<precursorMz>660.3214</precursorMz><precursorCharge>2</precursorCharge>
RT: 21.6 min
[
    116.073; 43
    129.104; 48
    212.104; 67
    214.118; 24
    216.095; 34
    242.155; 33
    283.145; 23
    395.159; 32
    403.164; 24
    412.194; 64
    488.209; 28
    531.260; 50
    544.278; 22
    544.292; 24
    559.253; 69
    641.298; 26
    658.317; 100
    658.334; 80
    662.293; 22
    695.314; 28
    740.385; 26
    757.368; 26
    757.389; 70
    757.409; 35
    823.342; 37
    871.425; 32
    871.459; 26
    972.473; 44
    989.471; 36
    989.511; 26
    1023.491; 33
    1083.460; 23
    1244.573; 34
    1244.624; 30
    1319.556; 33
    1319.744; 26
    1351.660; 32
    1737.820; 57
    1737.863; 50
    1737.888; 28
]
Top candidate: NPAEFVVNTSNAG
Confidence in the match: firm, 99%
Monoisotopic mass: 1318.6153 Da
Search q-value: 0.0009
From protein: Filamin-A (FLNA, P21333)
Precursor neutral mass: 1318.628 Da
Fragment ions: 212.104 [b2] | 283.145 [b3] | 395.159 [b4-NH3] | 412.194 [b4] | 531.260 [a5] | 544.278 [internal PAEFV] | 559.253 [b5] | 641.298 [b6-NH3] | 658.317 [b6] | 662.293 [y7] | 740.385 [b7-NH3] | 757.389 [b7] | 871.425 [b8] | 972.473 [b9] | 1244.573 [b12]

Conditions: Sample source (organism): Homo sapiens. Recorded for this sample: run type: fraction series; strain: IHW09100; material: HLA-homozygous B lymphoblastoid cells; medium: RPMI with 15% fetal bovine serum and sodium pyruvate; extract: HLA-DQ-bound peptides (SPVL3 antibody affinity eluate); fraction: RP-HPLC fraction 19. Undigested sample; no protease applied. Acquisition instrument: TripleTOF 5600.